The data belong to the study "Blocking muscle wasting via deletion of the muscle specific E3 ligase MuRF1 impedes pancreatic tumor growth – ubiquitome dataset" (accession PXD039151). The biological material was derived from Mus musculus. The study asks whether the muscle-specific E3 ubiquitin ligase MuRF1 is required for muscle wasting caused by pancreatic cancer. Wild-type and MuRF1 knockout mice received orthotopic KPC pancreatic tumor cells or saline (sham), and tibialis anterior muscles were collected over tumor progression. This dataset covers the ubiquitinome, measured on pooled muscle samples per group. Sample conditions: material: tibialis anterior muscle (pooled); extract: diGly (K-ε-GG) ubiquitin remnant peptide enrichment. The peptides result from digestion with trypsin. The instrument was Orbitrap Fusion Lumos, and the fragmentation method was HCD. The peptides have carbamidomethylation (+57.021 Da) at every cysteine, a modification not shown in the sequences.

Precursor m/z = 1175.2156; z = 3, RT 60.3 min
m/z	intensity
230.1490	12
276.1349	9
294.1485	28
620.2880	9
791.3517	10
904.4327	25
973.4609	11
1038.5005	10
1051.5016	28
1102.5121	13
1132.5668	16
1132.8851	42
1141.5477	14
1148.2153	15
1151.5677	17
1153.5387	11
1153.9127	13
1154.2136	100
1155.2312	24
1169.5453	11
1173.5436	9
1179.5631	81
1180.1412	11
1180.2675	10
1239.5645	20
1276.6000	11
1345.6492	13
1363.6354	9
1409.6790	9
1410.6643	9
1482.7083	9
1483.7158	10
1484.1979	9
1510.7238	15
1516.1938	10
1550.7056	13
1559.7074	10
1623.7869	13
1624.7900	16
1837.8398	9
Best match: FRCPETLFQPSFIGM(+15.99)ESAGIHETTYNSIM(+15.99)K (confidence 0.90)
Mods: oxidation on M15 and oxidation on M29
Formula: C155H235N39O49S3
Matched intensity: 52%
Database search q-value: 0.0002
What each peak is: {"230.15": "y2-CH4SO", "276.13": "int FQ", "294.15": "y2", "620.29": "y10++", "791.35": "b6", "904.43": "b7", "973.46": "y8", "1051.50": "b8", "1102.51": "y9", "1151.57": "a9", "1169.55": "prec-NH3+++", "1179.56": "b9", "1239.56": "y10", "1276.60": "b10", "1345.65": "b11-H2O", "1363.64": "b11", "1409.68": "y12", "1510.72": "b12", "1550.71": "y14-NH3", "1623.79": "b13", "1624.79": "b13 M+1"}